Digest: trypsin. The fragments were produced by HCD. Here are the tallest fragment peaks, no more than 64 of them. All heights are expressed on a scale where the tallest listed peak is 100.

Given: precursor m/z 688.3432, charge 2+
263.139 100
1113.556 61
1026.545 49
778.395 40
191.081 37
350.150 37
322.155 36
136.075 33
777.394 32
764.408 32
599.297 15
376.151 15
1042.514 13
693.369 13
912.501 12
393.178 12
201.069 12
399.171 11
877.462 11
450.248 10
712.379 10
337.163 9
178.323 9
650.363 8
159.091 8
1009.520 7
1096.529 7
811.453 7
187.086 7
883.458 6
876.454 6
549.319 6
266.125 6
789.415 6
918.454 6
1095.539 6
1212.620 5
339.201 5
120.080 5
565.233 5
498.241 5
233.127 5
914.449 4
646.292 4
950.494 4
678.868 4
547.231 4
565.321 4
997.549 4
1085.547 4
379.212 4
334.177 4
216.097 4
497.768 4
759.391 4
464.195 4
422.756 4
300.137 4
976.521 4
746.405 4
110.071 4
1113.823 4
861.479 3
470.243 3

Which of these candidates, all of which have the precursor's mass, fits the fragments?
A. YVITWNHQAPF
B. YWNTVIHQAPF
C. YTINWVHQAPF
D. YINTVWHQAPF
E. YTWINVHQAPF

(B)

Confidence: 99%
Fragment assignments: 263.139 -> y(2), 334.177 -> y(3), 599.297 -> y(5), 712.379 -> y(6), 811.453 -> y(7), 912.501 -> y(8), 1026.545 -> y(9), 1212.620 -> y(10), 350.150 -> b(2), 464.195 -> b(3), 565.233 -> b(4), 777.394 -> b(6), 914.449 -> b(7), 1042.514 -> b(8), 1113.556 -> b(9), 1009.520 -> y(9)-NH3, 547.231 -> b(4)-H2O, 646.292 -> b(5)-H2O, 759.391 -> b(6)-H2O, 1095.539 -> b(9)-H2O, 1096.529 -> b(9)-NH3, 322.155 -> a(2), 216.097 -> int(NT), 266.125 -> int(HQ), 337.163 -> int(HQA), 379.212 -> int(IHQ), 450.248 -> int(IHQA), 110.071 -> H immonium, 120.080 -> F immonium, 136.075 -> Y immonium, 159.091 -> W immonium